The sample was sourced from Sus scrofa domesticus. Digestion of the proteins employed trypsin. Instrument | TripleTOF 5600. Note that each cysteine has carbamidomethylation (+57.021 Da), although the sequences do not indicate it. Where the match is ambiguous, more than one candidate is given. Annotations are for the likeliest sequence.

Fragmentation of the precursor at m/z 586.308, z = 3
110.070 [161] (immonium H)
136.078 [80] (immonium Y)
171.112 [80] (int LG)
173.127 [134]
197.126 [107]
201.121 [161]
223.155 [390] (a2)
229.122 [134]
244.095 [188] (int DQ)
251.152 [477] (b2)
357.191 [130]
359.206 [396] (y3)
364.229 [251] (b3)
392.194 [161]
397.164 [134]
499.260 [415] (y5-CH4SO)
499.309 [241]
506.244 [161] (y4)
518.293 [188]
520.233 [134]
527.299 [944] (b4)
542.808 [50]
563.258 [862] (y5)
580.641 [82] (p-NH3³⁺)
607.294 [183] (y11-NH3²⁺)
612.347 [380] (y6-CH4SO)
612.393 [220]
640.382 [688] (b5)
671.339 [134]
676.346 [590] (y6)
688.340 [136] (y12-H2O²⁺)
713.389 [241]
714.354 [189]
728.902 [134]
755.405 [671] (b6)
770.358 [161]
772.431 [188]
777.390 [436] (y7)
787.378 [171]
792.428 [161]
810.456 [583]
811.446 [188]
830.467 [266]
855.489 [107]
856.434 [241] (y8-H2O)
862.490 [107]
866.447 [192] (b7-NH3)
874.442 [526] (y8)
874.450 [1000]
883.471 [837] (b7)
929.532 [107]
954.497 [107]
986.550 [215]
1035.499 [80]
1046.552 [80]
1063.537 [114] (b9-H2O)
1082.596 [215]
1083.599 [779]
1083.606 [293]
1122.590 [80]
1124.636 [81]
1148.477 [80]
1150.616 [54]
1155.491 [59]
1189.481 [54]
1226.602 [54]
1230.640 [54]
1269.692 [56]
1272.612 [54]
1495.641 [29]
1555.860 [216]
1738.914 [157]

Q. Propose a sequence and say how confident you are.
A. HIIYIDQPTLGM(ox)PSR
ID confidence: almost certain

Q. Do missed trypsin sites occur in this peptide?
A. No, none.